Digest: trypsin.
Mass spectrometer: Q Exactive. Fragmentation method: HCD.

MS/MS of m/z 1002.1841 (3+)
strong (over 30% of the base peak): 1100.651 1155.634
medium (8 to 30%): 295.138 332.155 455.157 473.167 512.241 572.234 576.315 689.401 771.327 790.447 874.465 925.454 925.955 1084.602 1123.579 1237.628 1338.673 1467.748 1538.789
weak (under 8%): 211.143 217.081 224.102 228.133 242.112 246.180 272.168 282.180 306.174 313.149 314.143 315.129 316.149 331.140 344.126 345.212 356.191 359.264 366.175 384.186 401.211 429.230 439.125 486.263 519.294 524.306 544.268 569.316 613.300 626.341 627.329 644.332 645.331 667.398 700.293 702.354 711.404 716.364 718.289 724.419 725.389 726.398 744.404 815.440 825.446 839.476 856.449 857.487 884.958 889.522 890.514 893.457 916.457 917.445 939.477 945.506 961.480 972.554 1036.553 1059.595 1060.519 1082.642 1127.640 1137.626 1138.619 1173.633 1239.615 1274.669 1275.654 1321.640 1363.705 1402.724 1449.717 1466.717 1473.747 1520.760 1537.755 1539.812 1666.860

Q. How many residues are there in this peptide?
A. Number of residues: 29.

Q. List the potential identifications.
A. KTTPPSVYPLAPGSAAQTNSM[Oxidation]VTLGC[Carbamidomethyl]LVK
How sure: 99%

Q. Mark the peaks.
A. 224.102: int PGS-H2O; 242.112: int PGS; 246.180: y2; 282.180: int PLA; 313.149: int APGS; 331.140: int LGC[Carbamidomethyl]; 359.264: y3; 384.186: int PGSAA; 429.230: b8-NH3++; 486.263: b9++; 519.294: y4; 569.316: b11-H2O++; 576.315: y5; 689.401: y6; 711.404: b7; 725.389: b15-H2O++; 790.447: y7; 856.449: b8-H2O; 874.465: b8; 889.522: y8; 893.457: y18-CH4SO++; 916.457: y18-H2O++; 925.454: y18++; 925.955: y18++ isotope; 972.554: y9-CH4SO; 1036.553: y9; 1084.602: b10; 1123.579: y10; 1127.640: a11; 1137.626: b11-H2O; 1138.619: b11-NH3; 1155.634: b11; 1173.633: y11-CH4SO; 1237.628: y11; 1274.669: y12-CH4SO; 1321.640: y12-NH3; 1338.673: y12; 1402.724: y13-CH4SO; 1449.717: y13-NH3; 1466.717: y13; 1520.760: y14-NH3; 1537.755: y14; 1666.860: b17

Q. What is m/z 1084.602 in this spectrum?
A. That's b10 at m/z 1084.602, in other words the first 10 residues (KTTPPSVYPL), charge 1+.

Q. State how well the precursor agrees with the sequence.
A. Calculated m/z 1002.1876 implies an error of -3.5 ppm.

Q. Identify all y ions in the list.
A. y2, y3, y4, y5, y6, y7, y8, y9, y10, y11, y12, y13, y14 and y18.

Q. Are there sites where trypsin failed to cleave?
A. 1, located after K1.